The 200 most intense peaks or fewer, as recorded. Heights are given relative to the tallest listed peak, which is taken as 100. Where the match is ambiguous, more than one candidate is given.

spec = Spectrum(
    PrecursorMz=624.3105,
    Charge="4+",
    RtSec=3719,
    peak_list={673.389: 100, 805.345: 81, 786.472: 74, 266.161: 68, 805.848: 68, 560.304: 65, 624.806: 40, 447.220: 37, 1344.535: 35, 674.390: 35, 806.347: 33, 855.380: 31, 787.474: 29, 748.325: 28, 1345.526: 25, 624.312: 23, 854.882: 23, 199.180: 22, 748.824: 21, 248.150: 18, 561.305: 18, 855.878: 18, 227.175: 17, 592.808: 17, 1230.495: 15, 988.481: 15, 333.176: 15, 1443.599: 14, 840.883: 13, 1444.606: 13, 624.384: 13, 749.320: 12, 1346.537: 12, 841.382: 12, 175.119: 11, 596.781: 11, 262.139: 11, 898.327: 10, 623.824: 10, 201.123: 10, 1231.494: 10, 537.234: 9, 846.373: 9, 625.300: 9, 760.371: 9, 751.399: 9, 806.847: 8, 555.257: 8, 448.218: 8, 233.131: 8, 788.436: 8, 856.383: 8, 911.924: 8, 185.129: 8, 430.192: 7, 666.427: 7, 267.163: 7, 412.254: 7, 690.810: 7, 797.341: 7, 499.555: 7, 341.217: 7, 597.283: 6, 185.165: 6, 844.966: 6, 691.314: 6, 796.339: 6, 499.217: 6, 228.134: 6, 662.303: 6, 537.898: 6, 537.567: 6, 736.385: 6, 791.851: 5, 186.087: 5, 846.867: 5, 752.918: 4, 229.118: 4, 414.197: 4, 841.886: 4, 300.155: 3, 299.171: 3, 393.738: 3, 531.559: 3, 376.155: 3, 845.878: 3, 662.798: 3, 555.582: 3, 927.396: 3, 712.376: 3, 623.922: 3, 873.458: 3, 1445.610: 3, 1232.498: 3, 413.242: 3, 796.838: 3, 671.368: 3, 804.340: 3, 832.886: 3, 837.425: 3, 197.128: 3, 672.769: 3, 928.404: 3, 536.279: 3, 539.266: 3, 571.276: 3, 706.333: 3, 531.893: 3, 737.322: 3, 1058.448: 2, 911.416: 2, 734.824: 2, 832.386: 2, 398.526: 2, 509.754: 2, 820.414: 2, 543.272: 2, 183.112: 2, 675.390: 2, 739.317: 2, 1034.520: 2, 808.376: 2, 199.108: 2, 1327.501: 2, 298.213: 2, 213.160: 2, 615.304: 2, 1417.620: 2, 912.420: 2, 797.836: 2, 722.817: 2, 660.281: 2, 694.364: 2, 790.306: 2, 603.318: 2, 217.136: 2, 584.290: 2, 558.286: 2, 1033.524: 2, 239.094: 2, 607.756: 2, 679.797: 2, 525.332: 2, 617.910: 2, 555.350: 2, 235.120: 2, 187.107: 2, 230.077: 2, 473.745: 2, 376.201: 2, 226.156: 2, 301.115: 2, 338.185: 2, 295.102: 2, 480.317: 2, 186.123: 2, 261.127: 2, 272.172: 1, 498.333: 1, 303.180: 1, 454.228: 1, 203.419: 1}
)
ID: HKPTFTPHMDMGDNVIIINADK
P(correct): 99%
Formula: C109H172N30O33S2
Monoisotopic mass: 2493.2145 Da
Share of listed intensity explained: 66%
Cleavages seen: 15 of 21
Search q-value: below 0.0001
Taxon: Paracoccus denitrificans
Neutral mass: 2493.213 Da
Order taken from the database: H1-K2, P3-T6, P7-H8, D21-K22
Fragment matches: {"262.14": "y2", "333.18": "y3", "447.22": "y4", "560.30": "y5", "673.39": "y6", "786.47": "y7", "393.74": "y7^2", "266.16": "b2", "712.38": "b6", "473.75": "b8^2", "539.27": "b9^2", "596.78": "b10^2", "662.30": "b11^2", "690.81": "b12^2", "748.33": "b13^2", "499.22": "b13^3", "805.35": "b14^2", "537.23": "b14^3", "854.88": "b15^2", "911.42": "b16^2", "430.19": "y4-NH3", "543.27": "y5-NH3", "248.15": "b2-H2O", "694.36": "b6-H2O", "739.32": "b13-H2O^2", "796.34": "b14-H2O^2", "845.88": "b15-H2O^2", "846.37": "b15-NH3^2", "624.31": "parent^4", "185.17": "internal-VI-CO", "186.09": "internal-NA", "199.11": "internal-PT", "199.18": "internal-II-CO", "213.16": "internal-VI", "226.16": "internal-KP", "227.18": "internal-II", "228.13": "internal-IN", "230.08": "internal-DN", "235.12": "internal-PH", "299.17": "internal-INA", "301.12": "internal-NAD", "341.22": "internal-IIN", "412.25": "internal-IINA", "414.20": "internal-INAD", "267.16": "b2+i", "499.56": "b13^3+i", "537.57": "b14^3+i", "537.90": "b14^3+2i", "561.31": "y5+i", "597.28": "b10^2+i", "674.39": "y6+i", "675.39": "y6+2i", "691.31": "b12^2+i", "748.82": "b13^2+i", "749.32": "b13^2+2i", "787.47": "y7+i", "796.84": "b14-H2O^2+i", "805.85": "b14^2+i", "806.35": "b14^2+2i", "806.85": "b14^2+3i", "846.87": "b15-NH3^2+i", "855.38": "b15^2+i", "855.88": "b15^2+2i", "856.38": "b15^2+3i"}

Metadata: Sample origin: Paracoccus denitrificans SD1. Sample details: material: cells. Proteolysis: trypsin. Mass spectrometer: Orbitrap Exploris 480. Fragmentation method: HCD.